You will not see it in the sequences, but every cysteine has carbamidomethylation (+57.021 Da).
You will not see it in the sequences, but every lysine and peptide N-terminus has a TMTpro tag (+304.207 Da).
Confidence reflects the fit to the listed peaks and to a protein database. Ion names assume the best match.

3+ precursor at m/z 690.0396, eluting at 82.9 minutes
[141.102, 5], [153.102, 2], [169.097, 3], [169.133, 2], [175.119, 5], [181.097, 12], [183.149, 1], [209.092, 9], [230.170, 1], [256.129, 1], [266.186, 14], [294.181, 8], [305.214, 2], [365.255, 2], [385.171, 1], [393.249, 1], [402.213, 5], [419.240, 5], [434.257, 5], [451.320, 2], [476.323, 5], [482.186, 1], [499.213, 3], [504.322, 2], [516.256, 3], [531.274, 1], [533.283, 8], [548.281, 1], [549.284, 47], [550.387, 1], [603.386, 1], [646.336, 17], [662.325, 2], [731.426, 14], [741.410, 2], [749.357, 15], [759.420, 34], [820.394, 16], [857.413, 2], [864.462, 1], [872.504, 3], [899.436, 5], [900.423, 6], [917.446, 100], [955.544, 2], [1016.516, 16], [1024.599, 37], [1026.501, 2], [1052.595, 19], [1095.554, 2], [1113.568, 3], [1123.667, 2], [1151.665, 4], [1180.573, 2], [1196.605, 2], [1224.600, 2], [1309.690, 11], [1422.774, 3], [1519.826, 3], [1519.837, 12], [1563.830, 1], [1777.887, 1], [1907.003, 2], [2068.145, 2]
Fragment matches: 175.119 -> y(1) +R; 419.240 -> y(3) +PF; 533.283 -> y(4) +N; 662.325 -> y(5) +E; 749.357 -> y(6) +S; 820.394 -> y(7) +A; 917.446 -> y(8) +P; 1016.516 -> y(9) +V; 1113.568 -> y(10) +P; 1196.605 -> y(11) +T(-h2o); 1309.690 -> y(12) +L; 1422.774 -> y(13) +L; 1519.826 -> y(14) +P; 434.257 -> b(1) +E; 549.284 -> b(2) +D; 646.336 -> b(3) +P; 759.420 -> b(4) +L; 872.504 -> b(5) +L; 955.544 -> b(6) +T(-h2o); 1052.595 -> b(7) +P; 1151.665 -> b(8) +V; 402.213 -> y(3)-NH3; 516.256 -> y(4)-NH3; 899.436 -> y(8)-H2O; 900.423 -> y(8)-NH3; 1095.554 -> y(10)-H2O; 548.281 -> y(10)-H2O²⁺; 531.274 -> b(2)-H2O; 741.410 -> b(4)-H2O; 731.426 -> a(4); 1024.599 -> a(7); 1123.667 -> a(8); 141.102 -> internal PA-CO; 153.102 -> internal T(-h2o)P-CO; 169.097 -> internal PA; 181.097 -> internal T(-h2o)P; 256.129 -> internal PAS; 294.181 -> internal LT(-h2o)P; 385.171 -> internal PASE; 393.249 -> internal LT(-h2o)PV; 499.213 -> internal PASEN; 504.322 -> internal PLLT(-h2o)P; 603.386 -> internal PLLT(-h2o)PV; 305.214 -> intact tag
Leading candidate: EDPLLT(-h2o)PVPASENPFR
Chance of being right: 0.85
Mods: dehydration on T6
Chemical formula: C88[13C]7H147N21[15N]2O28
Calculated mass: 2067.0961 Da
Bond coverage: 14 of 15
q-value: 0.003
Residues the ladder does not order: P14-F15

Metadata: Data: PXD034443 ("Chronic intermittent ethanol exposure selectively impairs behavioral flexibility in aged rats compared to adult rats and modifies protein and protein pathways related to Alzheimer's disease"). The sample was prepared from Rattus norvegicus. The sample: material: hippocampus; time: aged (70 weeks old at start); tmt mix: ethanol gavage and water gavage rats; fraction: 18. The protease here was trypsin. Instrument = Q Exactive HF.